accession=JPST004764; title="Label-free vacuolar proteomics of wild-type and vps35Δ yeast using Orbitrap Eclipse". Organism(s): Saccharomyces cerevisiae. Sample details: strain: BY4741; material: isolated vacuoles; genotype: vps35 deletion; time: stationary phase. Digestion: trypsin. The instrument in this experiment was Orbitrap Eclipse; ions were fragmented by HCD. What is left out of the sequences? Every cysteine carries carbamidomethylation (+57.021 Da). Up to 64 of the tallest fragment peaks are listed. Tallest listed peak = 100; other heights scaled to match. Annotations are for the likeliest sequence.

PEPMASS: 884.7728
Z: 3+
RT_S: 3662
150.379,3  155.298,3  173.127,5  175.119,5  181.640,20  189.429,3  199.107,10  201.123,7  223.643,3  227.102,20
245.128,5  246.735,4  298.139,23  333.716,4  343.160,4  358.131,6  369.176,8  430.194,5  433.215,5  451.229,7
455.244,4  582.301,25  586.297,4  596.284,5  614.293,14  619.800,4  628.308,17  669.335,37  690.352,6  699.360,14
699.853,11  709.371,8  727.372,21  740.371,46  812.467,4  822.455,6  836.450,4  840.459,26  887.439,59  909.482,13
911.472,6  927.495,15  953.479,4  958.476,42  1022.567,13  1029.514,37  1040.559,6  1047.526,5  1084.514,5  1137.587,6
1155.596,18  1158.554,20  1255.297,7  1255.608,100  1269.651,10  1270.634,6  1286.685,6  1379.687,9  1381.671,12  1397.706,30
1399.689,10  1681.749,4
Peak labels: 175.119 (y1 +R); 582.301 (y4 +PFY); 669.335 (y5 +S); 740.371 (y6 +A); 887.439 (y7 +F); 958.476 (y8 +A); 1029.514 (y9 +A); 1158.554 (y10 +E); 1255.608 (y11 +P); 628.308 (y11++); 451.229 (b4); 614.293 (b5 +Y); 727.372 (b6 +L); 840.459 (b7 +L); 927.495 (b8 +S); 1155.596 (b10 +LD); 1269.651 (b11 +N); 1397.706 (b12 +Q); 699.360 (b12++); 619.800 (y11-NH3++); 433.215 (b4-H2O); 596.284 (b5-H2O); 709.371 (b6-H2O); 822.455 (b7-H2O); 909.482 (b8-H2O); 455.244 (b8-H2O++); 1022.567 (b9-H2O); 1137.587 (b10-H2O); 1379.687 (b12-H2O); 690.352 (b12-H2O++); 586.297 (a5); 812.467 (a7); 173.127 (int LS-CO); 199.107 (int PE-CO); 201.123 (int LS); 227.102 (int PE); 245.128 (int PF); 298.139 (int PEA); 343.160 (int LDN); 369.176 (int PEAA); 430.194 (int SLDN)
Putative IDs:
- ELAHYLLSLDNQPEAAFASPFYR (99%)
Modifications: none
Formula: C123H178N30O36
Precursor error: -2.0 ppm
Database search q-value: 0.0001
Protein: Transcription factor tau 55 kDa subunit (TFC7, Q12415)
Taxon: Saccharomyces cerevisiae
Stretches of unproven order: E1-H4, L9-D10, P20-Y22